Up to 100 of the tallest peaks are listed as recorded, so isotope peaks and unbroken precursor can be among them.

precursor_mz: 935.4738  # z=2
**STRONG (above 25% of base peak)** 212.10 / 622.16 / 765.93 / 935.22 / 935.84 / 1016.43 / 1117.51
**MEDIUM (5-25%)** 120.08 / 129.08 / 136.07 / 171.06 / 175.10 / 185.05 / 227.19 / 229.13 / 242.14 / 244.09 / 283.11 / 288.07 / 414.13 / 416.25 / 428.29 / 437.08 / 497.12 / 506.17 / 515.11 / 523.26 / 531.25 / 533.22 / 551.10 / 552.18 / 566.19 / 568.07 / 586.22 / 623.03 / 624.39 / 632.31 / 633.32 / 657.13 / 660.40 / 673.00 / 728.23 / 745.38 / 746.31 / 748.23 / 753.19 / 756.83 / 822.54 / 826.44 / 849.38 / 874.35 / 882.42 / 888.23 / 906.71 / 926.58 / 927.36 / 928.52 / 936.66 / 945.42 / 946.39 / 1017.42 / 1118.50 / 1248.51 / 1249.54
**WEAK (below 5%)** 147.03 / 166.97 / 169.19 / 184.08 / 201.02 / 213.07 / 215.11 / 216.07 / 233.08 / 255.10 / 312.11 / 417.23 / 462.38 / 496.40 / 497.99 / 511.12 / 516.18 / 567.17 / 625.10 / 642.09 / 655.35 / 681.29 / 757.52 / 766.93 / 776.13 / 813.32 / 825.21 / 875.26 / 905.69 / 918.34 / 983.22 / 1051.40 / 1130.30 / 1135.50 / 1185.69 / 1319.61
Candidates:
- [Gln->pyro-Glu]-QDLPNAMTAAELTDKLR | 0.99
Modifications: cyclisation to pyroglutamate on the N-terminus
Matched intensity: 49%
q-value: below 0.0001
Organism: Drosophila melanogaster
Observed mass: 1868.933 Da
Residues whose order the peaks leave open: Q1-D2
Ion assignments: 175.10 y1 | 288.07 y2 | 416.25 y3 | 531.25 y4 | 632.31 y5 | 745.38 y6 | 874.35 y7 | 945.42 y8 | 1016.43 y9 | 1117.51 y10 | 1248.51 y11 | 1319.61 y12 | 660.40 y12^2 | 765.93 y14^2 | 822.54 y15^2 | 437.08 b4 | 551.10 b5 | 622.16 b6 | 753.19 b7 | 728.23 y6-NH3 | 756.83 y14-H2O^2 | 533.22 b5-H2O | 312.11 a3 | 926.58 precursor-H2O^2 | 417.23 y3 iso1 | 552.18 b5 iso1 | 623.03 b6 iso1 | 633.32 y5 iso1 | 746.31 y6 iso1 | 875.26 y7 iso1 | 946.39 y8 iso1 | 1017.42 y9 iso1 | 1118.50 y10 iso1 | 1249.54 y11 iso1

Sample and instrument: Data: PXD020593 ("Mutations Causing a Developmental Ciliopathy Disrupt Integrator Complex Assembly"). Organisms in this study: Drosophila melanogaster and Homo sapiens. Recorded for this sample: strain: S2. Protease for the digest: trypsin. The instrument used was Orbitrap Fusion. Fragment tolerance: 0.5 m/z.